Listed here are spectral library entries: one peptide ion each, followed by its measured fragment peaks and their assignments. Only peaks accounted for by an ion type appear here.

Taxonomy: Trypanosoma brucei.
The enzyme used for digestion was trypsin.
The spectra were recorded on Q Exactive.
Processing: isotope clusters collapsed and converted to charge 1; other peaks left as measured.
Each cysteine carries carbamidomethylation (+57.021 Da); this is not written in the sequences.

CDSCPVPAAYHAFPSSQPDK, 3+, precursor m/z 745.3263
110.072	78 [Imm-H]
120.081	37 [Imm-F]
129.103	120 [y(1)-H2O]
130.086	39 [y(1)-NH3]
133.043	110 [a(1)]
136.076	101 [Imm-Y]
147.113	73 [y(1)]
169.134	101 [int. PV-CO]
197.129	66 [int. PV]
213.087	22 [int. PD]
240.135	42 [int. PAA]
248.072	70 [a(2)]
262.139	20 [y(2)]
276.065	211 [b(2)]
345.087	59 [b(3)-H2O]
357.160	24 [int. CPV]
359.193	194 [y(3)]
363.096	155 [b(3)]
403.199	17 [int. PAAY]
505.117	17 [b(4)-H2O]
523.126	32 [b(4)]
540.259	22 [int. PAAYH]
611.296	44 [int. PAAYHA]
807.895	16 [y(15) 2+]
905.437	112 [y(8)]
976.473	101 [y(9)]
1113.529	68 [y(10)]
1515.725	999 [y(14)]
1711.835	132 [y(16)]
Conf.: firm, 99%

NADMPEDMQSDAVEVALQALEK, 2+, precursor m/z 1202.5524
101.072	41 [Imm-Q]
104.053	66 [Imm-M]
147.114	30 [y(1)]
169.061	147 [b(2)-NH3]
186.088	999 [b(2)]
227.103	32 [int. PE]
245.077	32 [int. ED]
258.145	51 [y(2)-H2O]
283.105	40 [b(3)-H2O]
284.088	64 [b(3)-NH3]
301.115	733 [b(3)]
313.187	32 [int. ALQ]
342.129	367 [int. PED]
389.240	136 [y(3)]
432.156	61 [b(4)]
460.278	240 [y(4)]
473.170	137 [int. DMPE]
571.311	31 [y(5)-NH3]
588.337	169 [y(5)]
601.233	189 [int. PEDMQ]
701.430	240 [y(6)]
772.453	345 [y(7)]
871.525	154 [y(8)]
1000.575	236 [y(9)]
1099.639	98 [y(10)]
1170.684	114 [y(11)]
1372.727	326 [y(13)]
1500.776	48 [y(14)]
1972.954	538 [y(18)]
Conf.: firm, 99%

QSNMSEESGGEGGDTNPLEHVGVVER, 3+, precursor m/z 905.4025
175.119	134 [y(1)]
189.087	40 [int. SE-CO]
199.072	60 [b(2)-NH3]
217.082	64 [int. SE]
219.080	24 [int. MS]
259.093	33 [int. EE]
304.161	64 [y(2)]
313.115	999 [b(3)-NH3]
328.115	32 [int. SEE-H2O]
331.124	25 [int. DTN]
346.124	75 [int. SEE]
403.230	148 [y(3)]
444.155	361 [b(4)-NH3]
531.188	129 [b(5)-NH3]
559.320	419 [y(5)]
658.389	180 [y(6)]
675.368	52 [y(12) 2+]
761.390	46 [y(14) 2+]
761.885	49 [y(14) 2+ M+1]
789.276	22 [b(7)-NH3]
795.448	376 [y(7)]
845.409	25 [y(16)-H2O 2+]
902.432	21 [y(18)-H2O 2+]
924.492	184 [y(8)]
1134.629	854 [y(10)]
1248.664	81 [y(11)]
1561.759	33 [y(15)-NH3]
1578.786	544 [y(15)]
1707.837	111 [y(16)]
1764.844	236 [y(17)]
1804.841	46 [y(18)-NH3]
1821.873	665 [y(18)]
1890.894	80 [y(19)-H2O]
1908.904	856 [y(19)]
2019.931	247 [y(20)-H2O]
2037.951	484 [y(20)]
2148.974	135 [y(21)-H2O]
2166.992	250 [y(21)]
2236.022	157 [y(22)-H2O]
2254.024	599 [y(22)]
Conf.: firm, 99%

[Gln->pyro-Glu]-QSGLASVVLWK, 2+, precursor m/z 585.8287
101.072	56 [Imm-Q]
129.103	463 [y(1)-H2O]
130.086	274 [y(1)-NH3]
147.113	526 [y(1)]
159.092	465 [Imm-W]
199.072	87 [b(2)]
268.167	59 [int. SVV-H2O]
286.177	199 [int. SVV]
316.167	46 [y(2)-NH3]
333.193	819 [y(2)]
341.182	999 [a(4)]
357.214	85 [int. ASVV]
369.178	619 [b(4)]
399.259	125 [int. SVVL]
440.216	308 [b(5)]
446.275	339 [y(3)]
545.344	304 [y(4)]
608.300	63 [b(7)-H2O]
644.411	148 [y(5)]
731.445	838 [y(6)]
802.486	704 [y(7)]
Conf.: firm, 99%

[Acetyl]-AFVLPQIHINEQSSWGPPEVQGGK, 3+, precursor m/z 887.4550
110.072	56 [Imm-H]
120.081	599 [Imm-F]
129.102	81 [y(1)-H2O]
130.087	30 [y(1)-NH3]
147.113	101 [y(1)]
155.082	48 [int. GP]
159.092	314 [Imm-W]
186.088	122 [int. QG]
211.145	29 [int. LP]
226.119	61 [int. PQ]
261.124	932 [b(2)]
261.155	147 [y(3)]
324.156	36 [int. PPE]
332.197	236 [a(3)]
339.203	68 [int. LPQ]
360.192	999 [b(3)]
372.188	69 [y(4)-NH3]
389.215	119 [y(4)]
423.223	40 [int. PPEV]
473.273	126 [b(4)]
476.260	83 [int. PQIH]
488.282	78 [y(5)]
551.284	34 [int. PPEVQ]
589.348	89 [int. PQIHI]
714.379	189 [y(7)]
811.432	962 [y(8)]
868.453	610 [y(9)]
925.446	28 [y(17) 2+]
1054.526	138 [y(10)]
1774.896	41 [b(15)-H2O]
2188.083	631 [y(20)]
Conf.: firm, 99%

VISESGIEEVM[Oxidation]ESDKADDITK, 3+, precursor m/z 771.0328
102.056	49 [Imm-E]
129.103	215 [y(1)-H2O]
130.086	68 [y(1)-NH3]
147.113	139 [y(1)]
185.165	999 [a(2)]
213.160	279 [b(2)]
230.150	53 [y(2)-H2O]
248.161	166 [y(2)]
361.245	106 [y(3)]
476.273	103 [y(4)]
591.304	56 [y(5)]
662.332	82 [y(6)]
790.431	91 [y(7)]
992.489	63 [y(9)]
1049.977	190 [y(19) 2+]
1121.527	92 [y(10)]
1268.567	117 [y(11)]
1367.639	80 [y(12)]
1496.676	85 [y(13)]
1625.725	170 [y(14)]
1818.858	76 [y(17)-CH4SO]
1882.858	365 [y(17)]
2011.905	51 [y(18)]
2034.934	279 [y(19)-CH4SO]
2080.929	76 [y(19)-H2O]
Conf.: firm, 99%